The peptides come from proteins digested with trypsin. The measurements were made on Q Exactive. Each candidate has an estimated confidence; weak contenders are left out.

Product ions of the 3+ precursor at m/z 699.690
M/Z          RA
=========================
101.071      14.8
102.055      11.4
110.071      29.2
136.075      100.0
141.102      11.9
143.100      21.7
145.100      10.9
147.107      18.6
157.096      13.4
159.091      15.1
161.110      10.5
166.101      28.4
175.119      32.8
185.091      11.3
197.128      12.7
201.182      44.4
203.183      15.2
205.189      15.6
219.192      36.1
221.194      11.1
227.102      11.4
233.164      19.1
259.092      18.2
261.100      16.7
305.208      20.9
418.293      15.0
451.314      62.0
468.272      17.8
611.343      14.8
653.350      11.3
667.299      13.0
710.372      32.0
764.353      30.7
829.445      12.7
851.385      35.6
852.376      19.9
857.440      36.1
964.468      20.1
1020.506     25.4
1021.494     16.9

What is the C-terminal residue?
R (arginine).

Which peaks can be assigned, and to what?
y1 at 175.119, y5 at 667.299, y6 at 764.353, y7 at 851.385, y8 at 964.468, b1 at 468.272, b3 at 653.350, b4 at 710.372, b5 at 857.440, b6 at 1020.506, a5 at 829.445, Imm-Q at 101.071, Imm-E at 102.055, Imm-Y at 136.075, whole tag at 305.208

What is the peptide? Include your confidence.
{"[iTRAQ8plex]-YGQGFYLISPSEFER": 0.99}

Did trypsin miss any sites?
No.

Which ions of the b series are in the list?
b1, b3, b4, b5 and b6.

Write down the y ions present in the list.
y1, y5, y6, y7 and y8.

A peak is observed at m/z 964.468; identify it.
m/z 964.468 is identified as y8, representing the last 8 residues (ISPSEFER), charge 1+.